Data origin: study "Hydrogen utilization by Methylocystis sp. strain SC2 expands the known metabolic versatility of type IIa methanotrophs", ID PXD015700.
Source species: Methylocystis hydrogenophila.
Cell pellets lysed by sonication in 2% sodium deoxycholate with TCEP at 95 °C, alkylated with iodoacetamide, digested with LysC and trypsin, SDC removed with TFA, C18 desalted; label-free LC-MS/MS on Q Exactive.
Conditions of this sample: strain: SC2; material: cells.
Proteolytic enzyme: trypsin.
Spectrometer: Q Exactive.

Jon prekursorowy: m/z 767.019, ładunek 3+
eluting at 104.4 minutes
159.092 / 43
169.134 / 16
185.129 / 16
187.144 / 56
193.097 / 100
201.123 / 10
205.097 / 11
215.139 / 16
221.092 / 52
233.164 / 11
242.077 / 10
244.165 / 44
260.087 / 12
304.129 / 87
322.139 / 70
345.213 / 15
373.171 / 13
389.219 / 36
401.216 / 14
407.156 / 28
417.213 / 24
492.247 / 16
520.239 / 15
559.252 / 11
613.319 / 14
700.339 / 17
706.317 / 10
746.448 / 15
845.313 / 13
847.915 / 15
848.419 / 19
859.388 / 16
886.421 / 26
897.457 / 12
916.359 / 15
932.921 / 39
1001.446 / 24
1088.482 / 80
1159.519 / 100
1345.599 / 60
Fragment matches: 244.165 is y2 | 345.213 is y3 | 700.339 is y6 | 886.421 is y7 | 1001.446 is y8 | 1088.482 is y9 | 1159.519 is y10 | 1345.599 is y11 | 859.388 is y15++ | 932.921 is y16++ | 221.092 is b2 | 322.139 is b3 | 304.129 is b3-H2O | 417.213 is b4-H2O | 193.097 is a2 | 187.144 is internal TI-CO | 205.097 is internal FG | 215.139 is internal TI | 242.077 is internal GSD-H2O | 260.087 is internal GSD | 373.171 is internal GSDL | 407.156 is internal FGSD | 159.092 is imm W
Top candidate: GYTIFGSDLWASDWSHMTPK
Chance of being right: 99%
Modified residues: none; Calculated mass: 2298.0416 Da; Intensity explained: 79%; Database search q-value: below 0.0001